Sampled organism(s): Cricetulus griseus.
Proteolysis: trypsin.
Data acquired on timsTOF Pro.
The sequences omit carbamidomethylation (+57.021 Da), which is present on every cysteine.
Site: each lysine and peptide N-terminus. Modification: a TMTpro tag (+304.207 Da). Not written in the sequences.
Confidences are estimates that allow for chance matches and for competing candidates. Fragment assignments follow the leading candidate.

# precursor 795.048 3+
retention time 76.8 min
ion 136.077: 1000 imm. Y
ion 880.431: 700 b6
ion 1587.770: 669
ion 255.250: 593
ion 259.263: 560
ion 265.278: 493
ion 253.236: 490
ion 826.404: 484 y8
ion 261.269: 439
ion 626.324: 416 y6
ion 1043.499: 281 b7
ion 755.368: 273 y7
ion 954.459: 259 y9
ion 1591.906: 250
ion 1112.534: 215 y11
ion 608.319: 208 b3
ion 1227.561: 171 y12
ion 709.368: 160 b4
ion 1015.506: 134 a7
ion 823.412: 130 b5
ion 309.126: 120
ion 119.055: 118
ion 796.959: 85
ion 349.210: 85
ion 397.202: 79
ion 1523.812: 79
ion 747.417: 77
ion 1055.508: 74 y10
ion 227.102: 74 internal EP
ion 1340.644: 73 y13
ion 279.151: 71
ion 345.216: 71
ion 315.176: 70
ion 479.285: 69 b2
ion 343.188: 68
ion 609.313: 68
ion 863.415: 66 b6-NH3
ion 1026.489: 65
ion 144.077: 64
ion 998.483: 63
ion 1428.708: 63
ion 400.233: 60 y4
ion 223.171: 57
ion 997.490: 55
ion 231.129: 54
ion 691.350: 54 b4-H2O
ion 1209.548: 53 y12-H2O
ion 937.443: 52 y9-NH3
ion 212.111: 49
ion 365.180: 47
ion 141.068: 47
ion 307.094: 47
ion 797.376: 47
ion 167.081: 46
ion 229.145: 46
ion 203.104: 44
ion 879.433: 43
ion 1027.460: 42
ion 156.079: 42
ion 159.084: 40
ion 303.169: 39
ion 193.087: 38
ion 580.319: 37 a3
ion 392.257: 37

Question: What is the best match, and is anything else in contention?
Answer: SSETNGYLDGTQAEPEAGPR, very high

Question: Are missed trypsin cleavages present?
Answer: None present.